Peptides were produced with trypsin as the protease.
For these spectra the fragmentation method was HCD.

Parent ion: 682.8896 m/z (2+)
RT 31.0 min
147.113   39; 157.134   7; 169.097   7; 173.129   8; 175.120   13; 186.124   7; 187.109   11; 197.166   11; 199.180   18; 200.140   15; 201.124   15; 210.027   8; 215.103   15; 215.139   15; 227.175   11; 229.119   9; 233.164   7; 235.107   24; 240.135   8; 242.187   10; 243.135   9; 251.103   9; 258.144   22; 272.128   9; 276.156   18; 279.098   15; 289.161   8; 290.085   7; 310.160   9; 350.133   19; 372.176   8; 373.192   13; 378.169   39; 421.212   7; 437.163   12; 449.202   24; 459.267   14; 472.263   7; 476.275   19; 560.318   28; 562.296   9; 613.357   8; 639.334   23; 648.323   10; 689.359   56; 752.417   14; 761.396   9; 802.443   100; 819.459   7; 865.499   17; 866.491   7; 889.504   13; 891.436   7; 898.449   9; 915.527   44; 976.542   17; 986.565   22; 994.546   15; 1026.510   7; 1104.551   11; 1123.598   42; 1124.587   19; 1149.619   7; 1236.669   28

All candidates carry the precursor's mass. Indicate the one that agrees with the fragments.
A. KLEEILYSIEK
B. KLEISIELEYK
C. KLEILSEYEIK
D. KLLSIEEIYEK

A, KLEEILYSIEK. Per candidate, the matched b and y ions number 14 for A, 6 for B, 7 for C and 6 for D.

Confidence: near certain, 99%
Annotated peaks: 147.11 is y1; 242.19 is b2; 258.14 is y2-H2O; 276.16 is y2; 372.18 is internal LEE; 476.28 is y4; 562.30 is y9 2+; 613.36 is b5; 639.33 is y5; 752.42 is y6; 865.50 is y7; 889.50 is b7; 976.54 is b8; 994.55 is y8; 1123.60 is y9; 1236.67 is y10
Likely co-fragmented peptide: VDYAIIETGIGGR, charge 2, m/z 682.37; its peaks: 175.12 is y1; 215.10 is b2; 289.16 is y3; 378.17 is b3; 449.20 is b4; 459.27 is y5; 560.32 is y6; 689.36 is y7; 802.44 is y8; 915.53 is y9; 986.57 is y10